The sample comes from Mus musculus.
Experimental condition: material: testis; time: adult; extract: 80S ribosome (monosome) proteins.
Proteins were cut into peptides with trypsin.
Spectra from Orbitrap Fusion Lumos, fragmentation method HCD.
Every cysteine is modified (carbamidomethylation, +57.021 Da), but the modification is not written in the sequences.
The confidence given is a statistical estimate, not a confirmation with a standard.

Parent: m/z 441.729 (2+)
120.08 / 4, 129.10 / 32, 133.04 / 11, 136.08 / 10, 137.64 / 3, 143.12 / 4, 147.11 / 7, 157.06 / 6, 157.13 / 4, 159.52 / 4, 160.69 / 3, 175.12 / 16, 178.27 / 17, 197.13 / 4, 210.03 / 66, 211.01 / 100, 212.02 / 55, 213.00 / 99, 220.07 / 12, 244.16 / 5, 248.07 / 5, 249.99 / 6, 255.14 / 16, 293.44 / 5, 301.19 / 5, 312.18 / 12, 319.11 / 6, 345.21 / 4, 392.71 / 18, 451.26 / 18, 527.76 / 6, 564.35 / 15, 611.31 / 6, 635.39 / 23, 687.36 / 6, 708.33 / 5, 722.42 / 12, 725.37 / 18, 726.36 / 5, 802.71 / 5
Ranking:
1) CSALYLR | likely
Observed mass: 881.443 Da
Ion assignments:
175.12 y1
451.26 y3
564.35 y4
722.42 y6
248.07 b2
319.11 b3
708.33 b6
133.04 a1
220.07 a2
136.08 imm. Y